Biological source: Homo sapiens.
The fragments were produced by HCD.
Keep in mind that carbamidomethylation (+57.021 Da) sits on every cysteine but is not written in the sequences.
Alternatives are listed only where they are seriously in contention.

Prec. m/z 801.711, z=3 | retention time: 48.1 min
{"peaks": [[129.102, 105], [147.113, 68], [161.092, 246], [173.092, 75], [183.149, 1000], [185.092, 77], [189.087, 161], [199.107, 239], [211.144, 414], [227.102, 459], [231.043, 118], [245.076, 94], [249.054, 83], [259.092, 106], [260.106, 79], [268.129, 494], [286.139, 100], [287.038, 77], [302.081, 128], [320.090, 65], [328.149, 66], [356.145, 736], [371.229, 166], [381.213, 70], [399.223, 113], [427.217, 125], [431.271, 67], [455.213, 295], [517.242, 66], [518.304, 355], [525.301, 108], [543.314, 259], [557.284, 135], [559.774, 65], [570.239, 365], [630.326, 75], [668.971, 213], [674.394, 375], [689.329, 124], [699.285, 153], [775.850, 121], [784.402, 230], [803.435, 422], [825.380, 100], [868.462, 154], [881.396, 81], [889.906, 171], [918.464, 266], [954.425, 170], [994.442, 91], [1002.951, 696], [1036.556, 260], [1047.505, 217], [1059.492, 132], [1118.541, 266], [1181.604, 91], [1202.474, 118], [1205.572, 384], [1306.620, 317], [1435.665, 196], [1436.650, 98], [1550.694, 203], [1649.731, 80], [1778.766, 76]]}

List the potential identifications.
TSPLPEEVDETSAEDEGVSQRK
Probability: 0.99

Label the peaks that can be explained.
y1-H2O = 129.10; y1 = 147.11; a2 = 161.09; internal-PL-CO = 183.15; internal-SP = 185.09; b2 = 189.09; internal-PE-CO = 199.11; internal-PL = 211.14; internal-PE = 227.10; internal-DE = 245.08; internal-EE = 259.09; b3-H2O = 268.13; b3 = 286.14; internal-PEE = 356.15; a4 = 371.23; b4-H2O = 381.21; b4 = 399.22; y3 = 431.27; internal-PEEV = 455.21; y4 = 518.30; y10 2+ = 559.77; internal-PEEVD = 570.24; y6 = 674.39; internal-PEEVDE = 699.29; y14 2+ = 775.85; y7 = 803.44; y15 2+ = 825.38; y16-NH3 2+ = 881.40; y16 2+ = 889.91; y8 = 918.46; y17 2+ = 954.43; y18-NH3 2+ = 994.44; y18 2+ = 1002.95; y9 = 1047.51; y19 2+ = 1059.49; y10 = 1118.54; y11 = 1205.57; y12 = 1306.62; y13 = 1435.67; y14 = 1550.69

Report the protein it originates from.
Chloride intracellular channel protein 1 (CLIC1, O00299), residues 145 to 166.

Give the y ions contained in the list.
y1, y3, y4, y6, y7, y8, y9, y10, y11, y12, y13, y14, y15, y16, y17, y18 and y19.

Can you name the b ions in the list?
b2, b3 and b4.